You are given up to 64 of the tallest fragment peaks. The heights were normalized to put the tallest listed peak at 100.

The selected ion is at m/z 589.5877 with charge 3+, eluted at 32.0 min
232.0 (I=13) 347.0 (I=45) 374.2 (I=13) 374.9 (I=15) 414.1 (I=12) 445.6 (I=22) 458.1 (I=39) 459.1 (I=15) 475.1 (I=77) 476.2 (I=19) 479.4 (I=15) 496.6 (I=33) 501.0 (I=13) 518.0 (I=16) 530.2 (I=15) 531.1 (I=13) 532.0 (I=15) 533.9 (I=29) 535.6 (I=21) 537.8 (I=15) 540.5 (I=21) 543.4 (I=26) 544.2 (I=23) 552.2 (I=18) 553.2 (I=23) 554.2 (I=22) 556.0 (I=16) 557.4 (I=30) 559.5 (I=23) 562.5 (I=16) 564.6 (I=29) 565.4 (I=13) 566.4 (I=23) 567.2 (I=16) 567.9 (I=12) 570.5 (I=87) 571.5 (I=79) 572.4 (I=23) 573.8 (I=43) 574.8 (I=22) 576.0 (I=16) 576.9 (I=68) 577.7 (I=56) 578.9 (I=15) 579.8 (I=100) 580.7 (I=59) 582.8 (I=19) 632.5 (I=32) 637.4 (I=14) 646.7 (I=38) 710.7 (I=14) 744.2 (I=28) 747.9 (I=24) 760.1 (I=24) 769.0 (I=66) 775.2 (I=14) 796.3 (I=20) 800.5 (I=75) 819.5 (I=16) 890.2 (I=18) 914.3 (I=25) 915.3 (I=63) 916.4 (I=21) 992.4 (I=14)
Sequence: TEC[Carbamidomethyl]RDIDEC[Carbamidomethyl]LQN[Deamidated]GR
Probability: 0.90
Mods: carbamidomethylation on C3, carbamidomethylation on C9 and deamidation on N12
Elemental formula: C67H111N23O29S2
Monoisotopic mass: 1765.7359 Da
Precursor error: +3.0 ppm
Intensity explained: 22%
Bond coverage: 8 of 13
Neutral mass: 1765.741 Da
Order not fixed by the main ion series: C3-D5, E8-L10, G13-R14
Annotated peaks:
232.0 (I=13)(y2) 347.0 (I=45)(y3) 374.2 (I=13)(none) 374.9 (I=15)(none) 414.1 (I=12)(none) 445.6 (I=22)(b7++) 458.1 (I=39)(none) 459.1 (I=15)(none) 475.1 (I=77)(y4) 476.2 (I=19)(y4 iso1) 479.4 (I=15)(none) 496.6 (I=33)(y8++) 501.0 (I=13)(none) 518.0 (I=16)(none) 530.2 (I=15)(none) 531.1 (I=13)(none) 532.0 (I=15)(none) 533.9 (I=29)(none) 535.6 (I=21)(none) 537.8 (I=15)(none) 540.5 (I=21)(none) 543.4 (I=26)(none) 544.2 (I=23)(none) 552.2 (I=18)(none) 553.2 (I=23)(y9++) 554.2 (I=22)(none) 556.0 (I=16)(y13+++) 557.4 (I=30)(none) 559.5 (I=23)(none) 562.5 (I=16)(none) 564.6 (I=29)(none) 565.4 (I=13)(none) 566.4 (I=23)(none) 567.2 (I=16)(none) 567.9 (I=12)(none) 570.5 (I=87)(none) 571.5 (I=79)(none) 572.4 (I=23)(none) 573.8 (I=43)(none) 574.8 (I=22)(none) 576.0 (I=16)(none) 576.9 (I=68)(none) 577.7 (I=56)(none) 578.9 (I=15)(none) 579.8 (I=100)(none) 580.7 (I=59)(none) 582.8 (I=19)(none) 632.5 (I=32)(none) 637.4 (I=14)(none) 646.7 (I=38)(b10++) 710.7 (I=14)(b11++) 744.2 (I=28)(none) 747.9 (I=24)(none) 760.1 (I=24)(none) 769.0 (I=66)(y12++) 775.2 (I=14)(b6) 796.3 (I=20)(none) 800.5 (I=75)(none) 819.5 (I=16)(none) 890.2 (I=18)(b7) 914.3 (I=25)(none) 915.3 (I=63)(none) 916.4 (I=21)(none) 992.4 (I=14)(y8)

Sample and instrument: Enzyme: trypsin. Spectra were acquired by CID fragmentation. Low-resolution MS/MS; allow 0.5 m/z on fragment masses.